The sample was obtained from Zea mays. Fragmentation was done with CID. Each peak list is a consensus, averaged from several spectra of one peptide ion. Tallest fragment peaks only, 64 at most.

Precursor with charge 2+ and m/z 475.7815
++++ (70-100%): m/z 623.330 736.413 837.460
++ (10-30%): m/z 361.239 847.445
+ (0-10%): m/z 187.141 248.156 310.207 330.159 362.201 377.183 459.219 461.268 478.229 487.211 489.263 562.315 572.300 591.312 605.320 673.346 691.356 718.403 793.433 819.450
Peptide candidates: {"LTIFDITK": "confident"}
Elemental formula: C45H75N9O13
Intensity explained: 85%
Cleavages seen: 5 of 7
Fragment annotation: [(248.156, "y2"), (361.239, "y3"), (623.330, "y5"), (736.413, "y6"), (837.460, "y7"), (605.320, "y5-H2O"), (718.403, "y6-H2O"), (819.450, "y7-H2O"), (310.207, "b3-H2O"), (572.300, "b5-H2O"), (187.141, "a2"), (330.159, "internal-DIT"), (362.201, "internal-TIF"), (489.263, "internal-IFDI")]